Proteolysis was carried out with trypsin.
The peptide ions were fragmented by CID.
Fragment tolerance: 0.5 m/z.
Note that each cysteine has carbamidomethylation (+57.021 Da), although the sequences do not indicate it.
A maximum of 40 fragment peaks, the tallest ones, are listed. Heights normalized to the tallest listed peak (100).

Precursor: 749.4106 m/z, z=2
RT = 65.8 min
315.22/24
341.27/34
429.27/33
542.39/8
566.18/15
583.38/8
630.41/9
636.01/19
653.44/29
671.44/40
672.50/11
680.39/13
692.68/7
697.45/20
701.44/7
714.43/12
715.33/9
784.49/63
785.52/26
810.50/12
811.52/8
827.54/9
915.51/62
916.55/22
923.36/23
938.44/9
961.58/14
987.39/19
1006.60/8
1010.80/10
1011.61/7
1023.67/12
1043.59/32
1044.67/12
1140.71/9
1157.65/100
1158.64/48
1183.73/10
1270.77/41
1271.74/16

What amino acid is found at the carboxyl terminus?
K = lysine.

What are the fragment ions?
315.22: y3 | 341.27: b3 | 429.27: y4 | 542.39: y5 | 583.38: b5 | 636.01: y11²⁺ | 653.44: y6-H2O | 671.44: y6 | 672.50: y6+i | 692.68: y12²⁺ | 697.45: b6-NH3 | 714.43: b6 | 784.49: y7 | 785.52: y7+i | 810.50: b7-NH3 | 811.52: b7-NH3+i | 827.54: b7 | 915.51: y8 | 916.55: y8+i | 938.44: b8-H2O | 1043.59: y9 | 1044.67: y9+i | 1140.71: y10-NH3 | 1157.65: y10 | 1158.64: y10+i | 1183.73: b10 | 1270.77: y11 | 1271.74: y11+i

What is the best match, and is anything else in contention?
NLINQMLT[Formyl]INPAK - fairly confident, 90%

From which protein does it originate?
Calcium/calmodulin-dependent protein kinase type II subunit beta (Camk2b, P28652, Mus musculus), residues 247 to 259; it is shared, with other genes numbering 3.

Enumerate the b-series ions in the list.
b3, b5, b6, b7 and b10.

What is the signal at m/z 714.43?
The peak at m/z 714.43 is assigned to b6, which represents the first 6 residues (NLINQM), charge 1+.

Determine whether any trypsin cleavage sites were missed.
None.